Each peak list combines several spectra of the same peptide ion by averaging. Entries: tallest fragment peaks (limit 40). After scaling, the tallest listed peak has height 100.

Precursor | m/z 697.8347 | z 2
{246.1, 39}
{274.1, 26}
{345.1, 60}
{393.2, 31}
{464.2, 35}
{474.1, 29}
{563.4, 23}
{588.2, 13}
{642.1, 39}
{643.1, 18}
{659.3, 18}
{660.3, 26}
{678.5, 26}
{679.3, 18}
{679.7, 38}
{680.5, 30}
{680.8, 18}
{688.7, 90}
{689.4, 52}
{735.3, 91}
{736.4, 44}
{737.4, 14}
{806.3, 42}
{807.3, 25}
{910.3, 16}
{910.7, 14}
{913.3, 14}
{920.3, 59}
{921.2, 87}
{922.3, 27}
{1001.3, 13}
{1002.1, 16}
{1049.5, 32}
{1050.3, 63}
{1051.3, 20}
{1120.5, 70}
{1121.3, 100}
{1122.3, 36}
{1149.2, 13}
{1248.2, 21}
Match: C[Carbamidomethyl]LAEDAGDVAFVK
Match probability: 99%
Formula: C60H95N15O21S | Matched intensity: 71% | Residues whose order the peaks leave open: C1-L2, V12-K13
What each peak is:
{246.1, 39} y_2 or a_2
{274.1, 26} b_2
{345.1, 60} b_3
{393.2, 31} y_3
{464.2, 35} y_4
{474.1, 29} b_4
{563.4, 23} y_5
{588.2, 13} none
{642.1, 39} b_6-H2O
{643.1, 18} b_6-H2O iso1
{659.3, 18} none
{660.3, 26} b_6 or y_6-H2O
{678.5, 26} y_6
{679.3, 18} none
{679.7, 38} none
{680.5, 30} none
{680.8, 18} none
{688.7, 90} precursor-H2O 2+
{689.4, 52} none
{735.3, 91} y_7
{736.4, 44} y_7 iso1
{737.4, 14} none
{806.3, 42} y_8
{807.3, 25} y_8 iso1
{910.3, 16} none
{910.7, 14} none
{913.3, 14} b_9-H2O
{920.3, 59} none
{921.2, 87} y_9
{922.3, 27} y_9 iso1
{1001.3, 13} none
{1002.1, 16} b_10
{1049.5, 32} none
{1050.3, 63} y_10
{1051.3, 20} y_10 iso1
{1120.5, 70} none
{1121.3, 100} y_11
{1122.3, 36} y_11 iso1
{1149.2, 13} b_11
{1248.2, 21} none

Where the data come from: Sample source (organism): Homo sapiens. The experiment used CID for fragmentation. Expect fragment mass errors of up to 0.5 m/z.